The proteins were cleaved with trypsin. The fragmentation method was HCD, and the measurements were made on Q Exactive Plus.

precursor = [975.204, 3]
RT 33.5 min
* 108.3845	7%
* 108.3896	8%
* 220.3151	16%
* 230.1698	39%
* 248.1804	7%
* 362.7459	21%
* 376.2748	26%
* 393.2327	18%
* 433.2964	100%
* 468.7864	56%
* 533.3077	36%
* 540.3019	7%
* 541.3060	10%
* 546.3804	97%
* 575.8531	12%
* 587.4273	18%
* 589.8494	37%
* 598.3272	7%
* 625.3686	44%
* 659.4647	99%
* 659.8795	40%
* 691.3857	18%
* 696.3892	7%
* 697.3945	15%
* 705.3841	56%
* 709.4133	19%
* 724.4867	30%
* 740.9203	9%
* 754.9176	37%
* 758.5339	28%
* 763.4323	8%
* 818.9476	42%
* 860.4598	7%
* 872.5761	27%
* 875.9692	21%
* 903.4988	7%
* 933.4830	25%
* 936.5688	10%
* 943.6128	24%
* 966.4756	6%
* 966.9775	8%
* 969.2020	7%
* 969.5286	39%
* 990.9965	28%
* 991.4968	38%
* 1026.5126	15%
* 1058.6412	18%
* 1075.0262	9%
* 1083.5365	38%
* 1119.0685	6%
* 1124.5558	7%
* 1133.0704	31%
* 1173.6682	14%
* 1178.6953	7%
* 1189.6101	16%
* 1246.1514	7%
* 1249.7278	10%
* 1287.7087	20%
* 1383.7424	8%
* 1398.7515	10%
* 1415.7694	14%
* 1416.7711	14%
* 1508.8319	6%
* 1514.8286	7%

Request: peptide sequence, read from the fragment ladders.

Since the precursor at m/z 975.204 has charge 3+, its neutral mass is 2922.590 Da.

The y ions, taken from the C-terminus, build up from water plus a proton (19.018):
y1 376.2748: +357.2570 = K(+229.16)
y2 433.2964: +57.0216 = G
y3 546.3804: +113.0840 = L/I
y4 659.4647: +113.0843 = L/I
y5 758.5339: +99.0692 = V
y6 872.5761: +114.0422 = N
y7 943.6128: +71.0367 = A
y8 1058.6412: +115.0284 = D
y9 1173.6682: +115.0270 = D
y10 1287.7087: +114.0405 = N
y11 1415.7694: +128.0607 = Q
y12 1514.8286: +99.0592 = V
Difference between MH+ and the last y ion: 1408.77 = an open gap

Reading from the N-terminal end, the b series starts at a proton (1.007):
b1 587.4273: +586.4200 = K(+229.16) with the terminal +229.16
b2 724.4867: +137.0594 = H
b4 936.5688: +212.0821 = perhaps D + P (order unknown)
b6 1178.6953: +242.1265 = perhaps E + L/I (order unknown)
b7 1249.7278: +71.0325 = A
b9 1508.8319: +259.1041 = perhaps C(+57.02) + V, or M + Q (order unknown)

Between the cleavages of b 1249.7278 and y 1514.8286, by the precursor mass: 160.05 = C(+57.02)

Partial sequence: (tmt)-K(tmt)H[212.0821 Da][242.1265 Da]AC(cam)VQNDDANVLLGK(tmt). L stands for leucine or isoleucine, which have the same mass.

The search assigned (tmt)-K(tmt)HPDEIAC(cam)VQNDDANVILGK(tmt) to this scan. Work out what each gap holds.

- PD: calculated 212.080, observed 212.0821
- EI: calculated 242.127, observed 242.1265
Total: 2922.584 Da calculated, 2922.590 Da from the precursor.

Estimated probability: 99%
Fragment annotation: 433.2964 -> y2, 659.4647 -> y4, 546.3804 -> y3, 705.3841 -> b8(2+), 468.7864 -> b4(2+), 625.3686 -> b7(2+), 818.9476 -> b10(2+), 230.1698 -> whole tag, 969.5286 -> precursor-NH3(3+), 991.4968 -> b13(2+)+i, 1083.5365 -> b15(2+), 754.9176 -> b9(2+), 589.8494 -> b6(2+), 533.3077 -> b5(2+), 1133.0704 -> b16(2+), 724.4867 -> b2, 990.9965 -> b13(2+), 758.5339 -> y5, 872.5761 -> y6, 376.2748 -> y1, 933.4830 -> b12(2+), 943.6128 -> y7, 362.7459 -> b2(2+), 875.9692 -> b11(2+), 1287.7087 -> y10, 587.4273 -> b1, 1058.6412 -> y8, 1189.6101 -> b17(2+), 1026.5126 -> b14(2+), 1416.7711 -> y11+i, 1173.6682 -> y9, 1415.7694 -> y11, 936.5688 -> b4, 1249.7278 -> b7, 1398.7515 -> y11-NH3, 1075.0262 -> b15-NH3(2+), 969.2020 -> precursor-H2O(3+), 1246.1514 -> b18(2+), 1124.5558 -> b16-NH3(2+), 1178.6953 -> b6, 1514.8286 -> y12, 1508.8319 -> b9